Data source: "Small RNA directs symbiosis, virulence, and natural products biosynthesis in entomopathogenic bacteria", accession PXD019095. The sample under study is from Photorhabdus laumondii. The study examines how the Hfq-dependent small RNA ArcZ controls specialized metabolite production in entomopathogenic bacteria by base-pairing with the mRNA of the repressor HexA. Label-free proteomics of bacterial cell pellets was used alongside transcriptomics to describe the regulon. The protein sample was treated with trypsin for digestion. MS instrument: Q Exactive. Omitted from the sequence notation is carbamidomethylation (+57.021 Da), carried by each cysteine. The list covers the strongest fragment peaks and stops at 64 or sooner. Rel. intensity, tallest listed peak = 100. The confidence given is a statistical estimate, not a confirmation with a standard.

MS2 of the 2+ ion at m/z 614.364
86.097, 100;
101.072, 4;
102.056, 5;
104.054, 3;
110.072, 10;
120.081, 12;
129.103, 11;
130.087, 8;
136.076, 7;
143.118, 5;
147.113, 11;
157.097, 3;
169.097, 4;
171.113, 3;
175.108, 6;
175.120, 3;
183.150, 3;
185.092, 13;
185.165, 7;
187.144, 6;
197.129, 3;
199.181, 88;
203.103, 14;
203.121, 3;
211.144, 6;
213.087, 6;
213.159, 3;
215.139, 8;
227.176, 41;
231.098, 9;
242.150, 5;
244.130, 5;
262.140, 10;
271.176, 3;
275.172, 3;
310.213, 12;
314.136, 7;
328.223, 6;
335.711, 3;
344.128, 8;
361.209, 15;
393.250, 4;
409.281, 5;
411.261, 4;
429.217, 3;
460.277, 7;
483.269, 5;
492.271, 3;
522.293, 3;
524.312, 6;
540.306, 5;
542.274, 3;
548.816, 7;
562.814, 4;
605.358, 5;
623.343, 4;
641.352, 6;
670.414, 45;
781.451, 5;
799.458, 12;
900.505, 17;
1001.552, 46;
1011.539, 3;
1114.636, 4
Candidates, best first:
1. LLTTEPLVVDK [99%]
Modifications: none | Monoisotopic mass: 1226.7122 Da | Intensity explained: 83% | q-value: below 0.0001 | From protein: Tyrosine decarboxylase (GPY51_04010, A0A6L9JNR2) | Organism: Photorhabdus laumondii | Order taken from the database: P6-L7
Peaks accounted for: immonium L/I at 86.097, immonium E at 102.056, y1-H2O at 129.103, y1-NH3 at 130.087, y1 at 147.113, int(TT-CO) at 175.108, int(PL-CO) at 183.150, int(TT-H2O) at 185.092, int(LV-CO) at 185.165, int(LT-CO) at 187.144, int(LT-H2O) at 197.129, a2 at 199.181, int(TT) at 203.103, int(PL) at 211.144, int(TE-H2O) at 213.087, int(LV) at 213.159, int(LT) at 215.139, b2 at 227.176, int(TE) at 231.098, y2-H2O at 244.130, y2 at 262.140, b3-H2O at 310.213, b3 at 328.223, y6^2 at 335.711, y3 at 361.209, int(PLVV) at 409.281, b4-H2O at 411.261, y4 at 460.277, y9-H2O^2 at 492.271, int(PLVVD) at 524.312, b5-H2O at 540.306, y10-H2O^2 at 548.816, precursor-H2O^2 at 605.358, y6 at 670.414, y7-H2O at 781.451, y7 at 799.458, y8 at 900.505, y9 at 1001.552, y10 at 1114.636